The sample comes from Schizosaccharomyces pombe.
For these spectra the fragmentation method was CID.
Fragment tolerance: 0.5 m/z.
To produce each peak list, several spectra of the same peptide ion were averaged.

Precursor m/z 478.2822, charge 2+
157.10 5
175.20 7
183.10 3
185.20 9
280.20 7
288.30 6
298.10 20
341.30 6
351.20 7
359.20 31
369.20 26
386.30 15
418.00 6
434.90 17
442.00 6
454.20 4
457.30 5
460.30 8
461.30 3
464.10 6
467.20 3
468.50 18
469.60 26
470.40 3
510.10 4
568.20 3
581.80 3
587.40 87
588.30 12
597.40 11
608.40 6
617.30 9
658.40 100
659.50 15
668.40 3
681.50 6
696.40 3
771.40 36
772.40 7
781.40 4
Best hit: SPIALDAIR, 99%
PTMs: none; Matched intensity: 81%; Bond coverage: 7 of 8; Protein match: Chromatin structure-remodeling complex subunit snf21 (snf21, Q9UTN6); Position in protein: 1110-1118; Stretches of unproven order: L5-D6
Fragment assignments: {"y1": 175.20, "b2": 185.20, "b3-H2O": 280.20, "y2": 288.30, "b3": 298.10, "b4-H2O": 351.20, "y3": 359.20, "b4": 369.20, "y7²⁺": 386.30, "y8²⁺": 434.90, "y4-NH3": 457.30, "parent-H2O²⁺": 469.60, "y5": 587.40, "y5 13C": 588.30, "b6": 597.40, "y6": 658.40, "y6 13C": 659.50, "b7": 668.40, "y7": 771.40, "y7 13C": 772.40, "b8": 781.40}